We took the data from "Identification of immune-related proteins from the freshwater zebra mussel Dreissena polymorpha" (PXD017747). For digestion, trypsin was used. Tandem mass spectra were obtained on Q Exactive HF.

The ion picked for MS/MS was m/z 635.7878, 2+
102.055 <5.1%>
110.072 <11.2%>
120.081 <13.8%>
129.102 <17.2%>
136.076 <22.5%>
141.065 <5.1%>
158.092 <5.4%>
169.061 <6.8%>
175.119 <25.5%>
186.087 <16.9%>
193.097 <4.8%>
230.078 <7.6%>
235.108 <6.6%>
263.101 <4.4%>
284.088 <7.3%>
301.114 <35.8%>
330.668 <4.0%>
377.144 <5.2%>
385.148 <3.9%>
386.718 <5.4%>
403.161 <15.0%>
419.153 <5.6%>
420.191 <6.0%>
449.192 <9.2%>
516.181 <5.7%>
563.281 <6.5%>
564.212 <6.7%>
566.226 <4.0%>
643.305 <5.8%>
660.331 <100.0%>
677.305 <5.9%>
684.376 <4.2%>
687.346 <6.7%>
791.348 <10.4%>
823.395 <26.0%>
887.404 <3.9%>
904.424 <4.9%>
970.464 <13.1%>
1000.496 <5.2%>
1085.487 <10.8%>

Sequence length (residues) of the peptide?
11 residues.

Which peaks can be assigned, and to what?
175.12 = y1, 563.28 = y5, 660.33 = y6, 330.67 = y6 2+, 823.40 = y7, 970.46 = y8, 1085.49 = y9, 186.09 = b2, 301.11 = b3, 643.31 = y6-NH3, 169.06 = b2-NH3, 284.09 = b3-NH3, 158.09 = a2, 230.08 = internal ND, 235.11 = internal DF-CO, 263.10 = internal DF, 377.14 = internal NDF, 102.06 = imm. E, 120.08 = imm. F, 136.08 = imm. Y

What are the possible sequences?
#1 ANDFYPGTTER | near certain, 99%